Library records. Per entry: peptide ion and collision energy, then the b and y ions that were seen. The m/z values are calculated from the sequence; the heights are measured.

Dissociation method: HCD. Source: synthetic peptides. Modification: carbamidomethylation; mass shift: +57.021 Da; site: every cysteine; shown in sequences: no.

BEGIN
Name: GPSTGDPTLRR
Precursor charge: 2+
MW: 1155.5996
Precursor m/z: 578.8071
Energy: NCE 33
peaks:
155.081(110) = b2
175.119(260) = y1
242.114(90) = b3
321.706(999) = y5 2+
343.161(30) = b4
379.219(20) = y6 2+
400.183(10) = b5
407.730(30) = y7 2+
458.254(50) = y8 2+
501.770(60) = y9 2+
515.210(360) = b6
550.296(60) = y10 2+
642.405(719) = y5
757.432(20) = y6
814.453(30) = y7
915.501(20) = y8
982.495(90) = b10
1002.533(30) = y9
END

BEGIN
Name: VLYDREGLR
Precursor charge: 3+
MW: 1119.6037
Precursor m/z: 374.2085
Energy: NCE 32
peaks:
175.119(210) = y1
213.160(40) = b2
315.688(380) = y5 2+
345.224(100) = y3
373.201(90) = y6 2+
454.733(999) = y7 2+
474.267(90) = y4
511.275(679) = y8 2+
END

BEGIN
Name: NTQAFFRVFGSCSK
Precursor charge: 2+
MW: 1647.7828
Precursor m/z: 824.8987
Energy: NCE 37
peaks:
147.113(979) = y1
216.098(470) = b2
234.145(979) = y2
344.156(350) = b3
394.175(430) = y3
415.194(270) = b4
481.208(250) = y4
538.229(579) = y5
617.805(150) = y10 2+
685.297(420) = y6
708.330(210) = b12 2+
709.330(160) = b6
865.432(410) = b7
940.467(160) = y8
964.500(130) = b8
1087.535(539) = y9
1168.590(160) = b10
1234.604(849) = y10
1255.622(160) = b11
1305.641(999) = y11
1415.652(150) = b12
1433.699(450) = y12
END

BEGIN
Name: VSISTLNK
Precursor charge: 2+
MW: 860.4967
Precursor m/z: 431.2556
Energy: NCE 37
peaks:
147.113(210) = y1
187.108(360) = b2
261.156(999) = y2
338.205(10) = y6 2+
374.240(380) = y3
475.287(260) = y4
562.320(699) = y5
601.356(20) = b6
675.404(180) = y6
762.436(280) = y7
END

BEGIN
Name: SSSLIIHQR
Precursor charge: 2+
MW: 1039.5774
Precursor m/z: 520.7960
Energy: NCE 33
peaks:
175.071(110) = b2
175.119(120) = y1
262.103(130) = b3
277.164(50) = y4 2+
303.178(170) = y2
333.706(90) = y5 2+
375.187(170) = b4
390.248(80) = y6 2+
433.764(150) = y7 2+
440.236(509) = y3
477.280(80) = y8 2+
488.271(70) = b5
553.320(999) = y4
666.405(789) = y5
738.414(10) = b7
779.489(220) = y6
866.521(310) = y7
953.553(20) = y8
END

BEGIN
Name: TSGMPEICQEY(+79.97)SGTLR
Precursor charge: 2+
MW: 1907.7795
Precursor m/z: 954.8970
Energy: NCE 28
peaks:
175.119(60) = y1
189.087(10) = b2
246.108(330) = b3
288.203(20) = y2
377.149(60) = b4
446.272(20) = y4
533.304(60) = y5
603.244(50) = b6
653.779(20) = y10 2+
716.328(40) = b7
766.826(999) = y12 2+
776.334(80) = y6
832.346(60) = y13 2+
905.376(80) = y7
1033.435(40) = y8
1193.466(330) = y9
1306.550(160) = y10
1435.592(40) = y11
1532.645(360) = y12
END

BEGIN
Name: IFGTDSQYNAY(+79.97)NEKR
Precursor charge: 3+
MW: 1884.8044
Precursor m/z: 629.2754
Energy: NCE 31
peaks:
175.119(180) = y1
261.160(210) = b2
303.214(130) = y2
318.181(40) = b3
395.168(10) = y5 2+
430.687(40) = y6 2+
432.257(40) = y3
487.708(40) = y7 2+
546.299(130) = y4
569.240(100) = y8 2+
633.269(30) = y9 2+
676.785(350) = y10 2+
734.299(200) = y11 2+
784.823(100) = y12 2+
789.329(220) = y5
813.333(999) = y13 2+
860.366(320) = y6
886.867(569) = y14 2+
974.409(500) = y7
1137.472(470) = y8
1352.563(60) = y10
END

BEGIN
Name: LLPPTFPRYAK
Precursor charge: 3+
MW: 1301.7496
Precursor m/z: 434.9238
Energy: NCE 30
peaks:
147.113(100) = y1
227.175(190) = b2
381.213(10) = y3
391.221(30) = y6 2+
441.745(60) = y7 2+
490.272(879) = y8 2+
537.314(20) = y4
538.798(999) = y9 2+
634.367(230) = y5
781.436(180) = y6
882.483(240) = y7
979.536(330) = y8
END